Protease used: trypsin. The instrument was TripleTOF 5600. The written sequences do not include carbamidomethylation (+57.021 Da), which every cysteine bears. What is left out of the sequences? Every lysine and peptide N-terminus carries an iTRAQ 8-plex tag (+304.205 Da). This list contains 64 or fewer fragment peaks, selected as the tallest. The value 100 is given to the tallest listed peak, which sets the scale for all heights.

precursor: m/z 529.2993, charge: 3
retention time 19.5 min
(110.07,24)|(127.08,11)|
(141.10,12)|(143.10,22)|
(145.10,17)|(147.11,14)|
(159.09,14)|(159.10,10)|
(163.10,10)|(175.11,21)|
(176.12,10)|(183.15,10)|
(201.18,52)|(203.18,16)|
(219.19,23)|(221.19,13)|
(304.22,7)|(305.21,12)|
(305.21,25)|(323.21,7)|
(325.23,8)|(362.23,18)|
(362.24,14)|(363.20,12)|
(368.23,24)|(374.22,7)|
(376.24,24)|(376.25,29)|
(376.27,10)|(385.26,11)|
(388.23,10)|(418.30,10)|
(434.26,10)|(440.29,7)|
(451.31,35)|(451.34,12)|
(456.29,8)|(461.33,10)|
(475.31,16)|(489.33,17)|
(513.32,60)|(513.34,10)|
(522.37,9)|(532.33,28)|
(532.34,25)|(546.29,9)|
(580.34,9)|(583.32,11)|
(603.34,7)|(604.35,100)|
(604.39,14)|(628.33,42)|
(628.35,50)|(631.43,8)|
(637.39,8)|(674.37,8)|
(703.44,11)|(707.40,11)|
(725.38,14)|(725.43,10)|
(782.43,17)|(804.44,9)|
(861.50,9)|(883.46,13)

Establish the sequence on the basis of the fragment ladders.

The precursor's neutral mass is 1584.876 Da, given m/z 529.2993 and charge 3+.

The y series goes from the C-terminus, and its starting value is water plus a proton (19.018):
y? 385.26: +366.24 = a stretch that the mass alone does not identify
y? 456.29: +71.03 = A
y? 513.32: +57.03 = G
y? 628.35: +115.03 = maybe D
y? 725.38: +97.03 = P
y? 883.46: +158.08 = a gap that may be A + S, or G + T (this step gives no order)
End of the y ladder to MH+: 702.42 = a stretch that the mass alone does not identify

b-ion ladder, read starting at the N-terminus, from a single proton (1.007):
b1 376.25: +375.24 = A with the terminal +304.21
b2 489.33: +113.08 = L/I
b3 604.35: +115.02 = D
b? 861.50: +257.15 = a gap that may be R + T (this step gives no order)

Across the two ladders, b 604.35 to the complement of y 883.46: 99.08 = V

Putting the steps together: ALDV<158.08>P<115.03>GA<366.24>. This is not a full sequence. L is written for L/I.

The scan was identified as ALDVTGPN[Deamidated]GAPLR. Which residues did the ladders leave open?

158.08 = TG (calculated 158.069)
115.03 = N[Deamidated] (calculated 115.027)
366.24 = PLR (calculated 366.238)
Total: 1584.878 Da calculated, 1584.876 Da from the precursor.

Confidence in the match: 0.99
Peak labels: [(305.21, "whole tag"), (363.20, "y7(2+)"), (368.23, "y3-NH3"), (376.25, "b1"), (385.26, "y3"), (456.29, "y4"), (461.33, "a2"), (489.33, "b2"), (513.32, "y5"), (604.35, "b3"), (628.35, "y6"), (703.44, "b4"), (725.38, "y7"), (782.43, "y8"), (861.50, "b6"), (883.46, "y9")]